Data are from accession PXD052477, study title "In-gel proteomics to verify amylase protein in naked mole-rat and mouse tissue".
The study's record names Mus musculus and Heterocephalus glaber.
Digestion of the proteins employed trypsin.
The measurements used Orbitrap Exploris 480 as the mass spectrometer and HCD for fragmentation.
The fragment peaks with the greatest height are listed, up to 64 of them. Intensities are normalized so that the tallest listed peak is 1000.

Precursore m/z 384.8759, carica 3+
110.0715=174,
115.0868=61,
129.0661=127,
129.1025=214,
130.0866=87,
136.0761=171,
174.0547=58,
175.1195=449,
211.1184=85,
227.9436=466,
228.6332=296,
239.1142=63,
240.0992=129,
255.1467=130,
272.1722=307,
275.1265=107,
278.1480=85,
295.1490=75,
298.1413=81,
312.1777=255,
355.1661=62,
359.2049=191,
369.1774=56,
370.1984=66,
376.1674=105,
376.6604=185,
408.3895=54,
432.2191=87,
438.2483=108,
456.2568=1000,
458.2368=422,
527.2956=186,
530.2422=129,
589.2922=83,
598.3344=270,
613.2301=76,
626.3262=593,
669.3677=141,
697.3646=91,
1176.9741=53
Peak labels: 175.1195 -> y1, 228.6332 -> y4++, 255.1467 -> y2-NH3, 272.1722 -> y2, 278.1480 -> b5++, 298.1413 -> int. AEP, 359.2049 -> y3, 369.1774 -> int. AEPA, 432.2191 -> b9-H2O++, 438.2483 -> y4-H2O, 456.2568 -> y4, 458.2368 -> b4, 527.2956 -> y5, 598.3344 -> y6, 626.3262 -> b6, 669.3677 -> a7, 697.3646 -> b7
Candidate: TRAEPAAPSPR
Estimated confidence: 99%
Next best: none close
Precursor mass error: +1.0 ppm; Matched intensity: 61%; Bonds covered: 7 of 10; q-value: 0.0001; Organism: Heterocephalus glaber; Measured neutral mass: 1151.606 Da